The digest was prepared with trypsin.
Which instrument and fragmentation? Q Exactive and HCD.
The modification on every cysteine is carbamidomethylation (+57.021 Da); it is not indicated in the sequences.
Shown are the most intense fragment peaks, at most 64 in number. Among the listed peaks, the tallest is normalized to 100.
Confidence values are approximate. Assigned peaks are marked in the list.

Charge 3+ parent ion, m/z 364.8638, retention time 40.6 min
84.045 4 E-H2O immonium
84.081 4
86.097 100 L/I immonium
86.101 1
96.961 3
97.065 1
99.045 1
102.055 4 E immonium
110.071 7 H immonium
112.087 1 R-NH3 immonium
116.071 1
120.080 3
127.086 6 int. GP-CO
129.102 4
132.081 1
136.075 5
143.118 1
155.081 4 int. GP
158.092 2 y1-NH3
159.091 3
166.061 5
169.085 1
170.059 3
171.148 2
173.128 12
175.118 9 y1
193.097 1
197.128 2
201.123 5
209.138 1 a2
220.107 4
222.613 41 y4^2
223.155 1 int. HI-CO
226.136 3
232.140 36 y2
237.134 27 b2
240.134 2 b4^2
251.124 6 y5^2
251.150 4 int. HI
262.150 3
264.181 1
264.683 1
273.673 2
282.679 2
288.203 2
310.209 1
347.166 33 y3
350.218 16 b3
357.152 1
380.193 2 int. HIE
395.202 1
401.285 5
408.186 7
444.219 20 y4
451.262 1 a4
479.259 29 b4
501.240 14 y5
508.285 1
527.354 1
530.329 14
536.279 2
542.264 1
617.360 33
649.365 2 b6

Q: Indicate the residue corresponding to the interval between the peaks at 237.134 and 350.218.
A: Peak-to-peak difference 113.084; matches leucine or isoleucine (L/I), residue mass 113.084.

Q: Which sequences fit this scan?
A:
- VHIEIGPDGR (99%)

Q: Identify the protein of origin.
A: Heterogeneous nuclear ribonucleoprotein H (HNRNPH1, P31943), residues 317 to 326; it is shared, with other genes numbering 2.